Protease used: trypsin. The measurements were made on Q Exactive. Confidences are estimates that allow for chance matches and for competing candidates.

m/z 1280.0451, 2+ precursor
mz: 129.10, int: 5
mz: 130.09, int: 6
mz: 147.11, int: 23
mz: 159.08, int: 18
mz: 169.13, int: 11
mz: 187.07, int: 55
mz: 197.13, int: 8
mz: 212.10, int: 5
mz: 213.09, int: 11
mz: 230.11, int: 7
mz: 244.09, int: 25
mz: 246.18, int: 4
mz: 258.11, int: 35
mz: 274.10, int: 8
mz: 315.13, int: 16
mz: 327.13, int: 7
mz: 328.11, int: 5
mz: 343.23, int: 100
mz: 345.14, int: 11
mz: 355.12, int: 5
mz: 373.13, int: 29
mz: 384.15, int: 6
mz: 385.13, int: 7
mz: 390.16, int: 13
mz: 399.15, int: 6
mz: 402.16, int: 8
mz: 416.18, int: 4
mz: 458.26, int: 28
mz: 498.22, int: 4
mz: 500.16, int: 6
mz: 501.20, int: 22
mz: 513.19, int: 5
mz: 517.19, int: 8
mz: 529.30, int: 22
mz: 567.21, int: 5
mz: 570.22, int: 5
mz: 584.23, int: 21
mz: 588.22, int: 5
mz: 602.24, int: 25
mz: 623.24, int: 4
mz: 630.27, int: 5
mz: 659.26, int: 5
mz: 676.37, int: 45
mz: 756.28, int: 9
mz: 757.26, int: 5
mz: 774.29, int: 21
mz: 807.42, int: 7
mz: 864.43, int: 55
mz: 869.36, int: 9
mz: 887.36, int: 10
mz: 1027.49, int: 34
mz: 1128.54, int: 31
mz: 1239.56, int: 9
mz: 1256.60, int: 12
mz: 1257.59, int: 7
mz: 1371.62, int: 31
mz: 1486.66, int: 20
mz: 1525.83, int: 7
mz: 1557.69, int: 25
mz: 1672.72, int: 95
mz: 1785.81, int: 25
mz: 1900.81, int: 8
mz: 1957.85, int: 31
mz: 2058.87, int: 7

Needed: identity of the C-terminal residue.
Lysine [K].

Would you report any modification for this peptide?
No, none.

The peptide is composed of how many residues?
It contains 24 residues.

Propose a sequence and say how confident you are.
DAADQTGDIDADDQTYGMFADPVK
Confidence in the match: 0.99

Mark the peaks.
147.11 [y1]; 246.18 [y2]; 343.23 [y3]; 458.26 [y4]; 529.30 [y5]; 676.37 [y6]; 807.42 [y7]; 864.43 [y8]; 1027.49 [y9]; 1128.54 [y10]; 1256.60 [y11]; 1371.62 [y12]; 1486.66 [y13]; 1557.69 [y14]; 1672.72 [y15]; 1785.81 [y16]; 1900.81 [y17]; 1957.85 [y18]; 2058.87 [y19]; 187.07 [b2]; 258.11 [b3]; 373.13 [b4]; 501.20 [b5]; 602.24 [b6]; 659.26 [b7]; 774.29 [b8]; 887.36 [b9]; 129.10 [y1-H2O]; 130.09 [y1-NH3]; 1239.56 [y11-NH3]; 355.12 [b4-H2O]; 584.23 [b6-H2O]; 756.28 [b8-H2O]; 757.26 [b8-NH3]; 869.36 [b9-H2O]; 159.08 [a2]; 230.11 [a3]; 345.14 [a4]; 169.13 [internal-PV-CO]; 197.13 [internal-PV]; 213.09 [internal-DP]; 244.09 [internal-DQ]; 274.10 [internal-TGD]; 315.13 [internal-ADQ]; 402.16 [internal-DQTG]; 416.18 [internal-ADQT]

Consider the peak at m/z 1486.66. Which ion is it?
m/z: 1486.66 | Ion: y13 | Description: the last 13 residues (DDQTYGMFADPVK), charge 1+

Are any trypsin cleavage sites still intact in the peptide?
No site was missed.

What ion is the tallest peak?
m/z 343.23 is labelled y3, which refers to the last 3 residues (PVK), charge 1+.

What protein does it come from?
Uncharacterized protein YhgE (yhgE, P32399), residues 544 to 567.